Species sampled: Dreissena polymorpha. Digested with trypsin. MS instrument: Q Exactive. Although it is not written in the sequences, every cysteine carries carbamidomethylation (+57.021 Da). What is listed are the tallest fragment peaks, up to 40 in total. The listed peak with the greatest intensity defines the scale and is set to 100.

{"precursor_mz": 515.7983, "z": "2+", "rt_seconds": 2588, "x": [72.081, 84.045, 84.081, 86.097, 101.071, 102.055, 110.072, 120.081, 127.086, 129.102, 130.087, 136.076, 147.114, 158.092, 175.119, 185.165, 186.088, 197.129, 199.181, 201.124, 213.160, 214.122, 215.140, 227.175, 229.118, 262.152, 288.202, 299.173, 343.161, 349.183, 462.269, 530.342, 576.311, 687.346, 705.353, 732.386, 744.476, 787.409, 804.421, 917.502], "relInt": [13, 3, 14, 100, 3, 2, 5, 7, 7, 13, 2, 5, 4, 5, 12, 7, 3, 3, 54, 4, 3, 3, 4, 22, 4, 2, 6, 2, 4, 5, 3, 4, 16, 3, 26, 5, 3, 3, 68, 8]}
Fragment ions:
ion	m/z
y1+ +R	175.119
y2+ +S	262.152
y3+ +S	349.183
y4+ +L	462.269
y5+ +N	576.311
y6+ +E	705.353
y7+ +V	804.421
y8+ +I	917.502
b2+ +II	227.175
y1-NH3+	158.092
y6-H2O+	687.346
a2+	199.181
int(IV-CO)	185.165
int(LS)	201.124
int(IV)	213.160
int(VE)	229.118
int(VEN)	343.161
imm(V)	72.081
imm(E-H2O)	84.045
imm(L/I)	86.097
imm(E)	102.055
Leading candidate: IIVENLSSR (secure, 99%)
Molecular formula: C44H79N13O15 | Calculated mass: 1029.5819 Da | Mass error: +0.2 ppm | Share of listed intensity explained: 79% | Order taken from the database: none